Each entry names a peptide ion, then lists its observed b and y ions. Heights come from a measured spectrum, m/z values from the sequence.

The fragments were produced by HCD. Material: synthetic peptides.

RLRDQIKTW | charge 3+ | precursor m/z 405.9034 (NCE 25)
205.097; 38 y1
271.164; 25 b4++
306.145; 19 y2
391.735; 6 b6++
455.783; 100 b7++
506.307; 31 b8++
541.320; 6 b4

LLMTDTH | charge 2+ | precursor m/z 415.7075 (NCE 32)
156.077; 100 y1
227.175; 20 b2
257.124; 63 y2
372.151; 21 y3
473.199; 31 y4
604.240; 62 y5
717.324; 16 y6

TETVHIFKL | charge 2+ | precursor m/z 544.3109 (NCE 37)
132.102; 24 y1
231.098; 100 b2
260.197; 52 y2
329.208; 16 y5++
332.145; 28 b3
378.742; 2 y6++
407.265; 31 y3
429.266; 4 y7++
431.214; 6 b4
520.349; 14 y4
568.273; 65 b5
657.408; 34 y5
681.357; 29 b6
756.477; 8 y6
828.425; 6 b7
857.524; 20 y7
986.567; 5 y8

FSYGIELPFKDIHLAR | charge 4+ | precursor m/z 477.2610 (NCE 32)
175.119; 7 y1
235.108; 16 b2
246.156; 6 y2
248.653; 14 y4++
305.195; 19 y5++
359.240; 17 y3
362.709; 1 y6++
366.214; 11 y9+++
403.908; 4 y10+++
426.756; 11 y7++
446.922; 1 y11+++
455.193; 2 b4
484.617; 2 y12+++
496.299; 15 y4
500.290; 14 y8++
503.624; 7 y13+++
548.817; 100 y9++
557.979; 6 y14+++
605.359; 27 y10++
609.383; 12 y5
669.880; 20 y11++
697.319; 1 b6
724.410; 20 y6
726.422; 8 y12++
754.933; 41 y13++
852.505; 16 y7
999.573; 8 y8
1096.626; 19 y9

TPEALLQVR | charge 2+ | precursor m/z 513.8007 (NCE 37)
175.119; 20 y1
199.108; 53 b2
274.187; 8 y2
328.150; 13 b3
399.187; 7 b4
402.246; 21 y3
463.277; 23 y8++
512.271; 2 b5
515.330; 48 y4
628.414; 45 y5
699.451; 100 y6
828.494; 84 y7
925.547; 10 y8

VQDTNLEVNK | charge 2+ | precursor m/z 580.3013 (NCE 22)
147.113; 5 y1
228.134; 96 b2
261.156; 17 y2
343.161; 15 b3
360.224; 12 y3
444.209; 5 b4
489.267; 14 y4
530.767; 43 y9++
558.252; 3 b5
602.351; 7 y5
671.336; 5 b6
716.394; 8 y6
800.378; 4 b7
817.441; 14 y7
899.447; 4 b8
932.468; 100 y8
1013.490; 1 b9
1060.527; 5 y9